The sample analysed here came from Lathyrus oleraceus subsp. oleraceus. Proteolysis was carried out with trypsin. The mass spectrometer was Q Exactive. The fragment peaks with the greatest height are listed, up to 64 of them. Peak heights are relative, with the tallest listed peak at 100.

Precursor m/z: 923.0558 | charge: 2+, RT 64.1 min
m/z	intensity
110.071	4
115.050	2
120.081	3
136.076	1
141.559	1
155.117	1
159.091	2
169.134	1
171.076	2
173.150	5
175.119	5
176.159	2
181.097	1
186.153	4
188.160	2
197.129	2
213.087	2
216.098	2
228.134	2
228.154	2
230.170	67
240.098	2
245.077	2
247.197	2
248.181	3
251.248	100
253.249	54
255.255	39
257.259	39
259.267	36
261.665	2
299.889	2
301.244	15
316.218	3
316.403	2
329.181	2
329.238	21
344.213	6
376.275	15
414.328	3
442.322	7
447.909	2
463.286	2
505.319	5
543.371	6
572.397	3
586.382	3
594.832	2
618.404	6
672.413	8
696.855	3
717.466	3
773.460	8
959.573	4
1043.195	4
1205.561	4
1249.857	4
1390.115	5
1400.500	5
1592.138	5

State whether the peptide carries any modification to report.
Yes, the peptide carries a TMT 6/10/11-plex tag on the N-terminus and a TMT 6/10/11-plex tag on K13.

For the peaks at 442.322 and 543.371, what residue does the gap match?
The spacing of 101.049 matches threonine (T), whose residue mass is 101.048.

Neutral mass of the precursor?
It comes to 1844.097 Da, via (m/z − 1.00728) × 2.

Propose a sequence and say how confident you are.
  [+229.1629]-VITETLGGQVLEK[+229.1629] (99%)

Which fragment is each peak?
{"230.170": "tag ion", "301.244": "a1", "329.238": "b1", "376.275": "y1", "414.328": "a2", "442.322": "b2", "505.319": "y2", "543.371": "b3", "618.404": "y3", "672.413": "b4", "717.466": "y4", "773.460": "b5", "959.573": "y7"}

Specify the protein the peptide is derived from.
SMP domain-containing protein (KIW84_056655, A0A9D4X228, Pisum sativum), residues 98 to 110.

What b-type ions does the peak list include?
b1, b2, b3, b4 and b5.

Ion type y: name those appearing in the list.
y1, y2, y3, y4 and y7.

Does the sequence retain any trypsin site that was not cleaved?
No missed sites.